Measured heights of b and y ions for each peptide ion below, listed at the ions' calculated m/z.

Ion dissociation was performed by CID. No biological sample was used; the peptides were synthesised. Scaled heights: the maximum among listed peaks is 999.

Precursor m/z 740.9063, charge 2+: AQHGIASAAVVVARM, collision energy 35
306.1594 18 y2
333.1719 2 b7++
337.1619 40 b3
373.2231 4 y7++
377.1966 61 y3
394.1833 52 b4
404.2090 15 b9++
452.2577 14 y9++
476.2650 93 y4
503.2774 27 b11++
507.2674 127 b5
544.3182 39 y11++
575.3334 260 y5
578.3045 98 b6
588.3302 38 b13++
641.3585 999 y13++
665.3365 178 b7
666.3807 428 b14++
674.4018 133 y6
705.3878 102 y14++
745.4389 35 y7
807.4108 51 b9
816.4760 114 y8
903.5081 169 y9
906.4792 107 b10
974.5452 378 y10
1005.5476 66 b11
1087.6293 93 y11
1104.6160 50 b12
1144.6506 260 y12
1175.6531 18 b13
1281.7096 38 y13

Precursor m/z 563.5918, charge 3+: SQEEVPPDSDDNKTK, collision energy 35
216.0979 89 b2
245.6528 2 y4++
248.1605 3 y2
303.1663 2 y5++
345.1405 29 b3
376.2554 2 y3
404.1958 22 y7++
461.7093 5 y8++
474.1831 22 b4
490.2984 13 y4
510.2356 26 y9++
558.7620 30 y10++
573.2515 17 b5
605.3253 9 y5
608.2962 117 y11++
670.3043 4 b6
672.8175 191 y12++
720.3522 5 y6
721.3075 1 b13++
737.3388 999 y13++
767.3570 1 b7
771.8314 4 b14++
801.3681 1 y14++
807.3843 10 y7
882.3840 4 b8
922.4113 3 y8
1019.4640 9 y9
1084.4429 1 b10
1116.5167 13 y10
1199.4698 1 b11
1215.5852 1 y11

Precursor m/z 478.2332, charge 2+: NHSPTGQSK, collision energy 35
147.1128 29 y1
210.1161 4 y4++
234.1448 51 y2
252.1091 616 b2
260.6399 28 y5++
269.1244 8 b5++
297.6352 12 b6++
339.1411 240 b3
352.6823 12 y7++
361.6645 15 b7++
362.2034 13 y3
405.1805 36 b8++
419.2249 48 y4
421.2118 291 y8++
520.2725 25 y5
537.2416 42 b5
617.3253 721 y6
704.3574 999 y7
722.3217 63 b7
809.3536 87 b8
841.4163 21 y8

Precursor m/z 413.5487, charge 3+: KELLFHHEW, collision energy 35
186.1181 1 b3++
205.0972 494 y1
258.1448 59 b2
304.6324 241 y4++
316.1943 999 b5++
334.1397 143 y2
371.2289 77 b3
378.1666 192 y5++
384.7238 68 b6++
434.7086 97 y6++
453.2532 541 b7++
471.1987 189 y3
484.3130 256 b4
491.2507 507 y7++
555.7720 897 y8++
608.2576 393 y4
631.3813 79 b5
755.3260 98 y5
768.4403 125 b6
868.4100 32 y6
905.4992 4 b7
981.4941 2 y7

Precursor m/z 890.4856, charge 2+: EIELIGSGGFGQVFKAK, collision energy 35
346.2449 31 y3
372.1765 97 b3
485.2606 137 b4
491.2794 4 y9++
493.3133 74 y4
519.7902 6 y10++
563.3062 13 y11++
591.8170 47 y12++
592.3817 74 y5
598.3447 50 b5
648.3589 94 y13++
655.3661 22 b6
704.9010 182 y14++
720.4403 21 y6
742.3981 31 b7
769.4223 169 y15++
777.4617 128 y7
799.4196 14 b8
825.9643 47 y16++
856.4411 12 b9
924.5302 47 y8
981.5516 103 y9
1003.5095 28 b10
1038.5731 220 y10
1060.5310 7 b11
1125.6051 186 y11
1182.6266 999 y12
1188.5895 19 b12
1287.6580 41 b13
1295.7107 201 y13
1408.7947 42 y14
1434.7263 31 b14
1537.8373 18 y15
1562.8213 15 b15
1633.8584 33 b16
1650.9214 1 y16

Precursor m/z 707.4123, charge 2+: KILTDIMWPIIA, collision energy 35
203.1390 30 y2
242.1863 5 b2
316.2231 6 y3
355.2704 16 b3
408.2384 1 b7++
413.2758 515 y4
456.3181 23 b4
501.2781 8 b8++
549.8044 78 b9++
571.3450 40 b5
599.3552 162 y5
606.3465 330 b10++
662.8885 999 b11++
684.4291 103 b6
730.3956 50 y6
815.4695 182 b7
843.4797 18 y7
958.5067 7 y8
1001.5488 974 b8
1059.5543 23 y9
1098.6016 21 b9
1172.6384 12 y10
1211.6857 358 b10
1285.7224 1 y11
1324.7698 1 b11

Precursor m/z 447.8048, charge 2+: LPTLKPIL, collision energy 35
132.1019 17 y1
211.1441 115 b2
245.1860 4 y2
277.1891 1 b5++
292.2125 5 y5++
312.1918 37 b3
325.7154 29 b6++
342.2387 69 y3
342.7364 69 y6++
382.2574 148 b7++
391.2627 999 y7++
425.2758 41 b4
470.3337 69 y4
553.3708 35 b5
583.4178 67 y5
650.4236 12 b6
684.4655 245 y6
763.5076 75 b7
781.5182 61 y7

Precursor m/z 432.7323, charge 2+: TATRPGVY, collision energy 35
173.0921 275 b2
182.0812 203 y1
264.1505 1 b5++
274.1397 29 b3
281.1496 36 y2
292.6612 4 b6++
296.1661 2 y5++
338.1711 42 y3
342.1954 99 b7++
346.6899 25 y6++
382.2085 17 y7++
430.2408 1 b4
435.2238 3 y4
527.2936 4 b5
584.3151 16 b6
591.3250 80 y5
683.3835 287 b7
692.3726 999 y6
763.4097 26 y7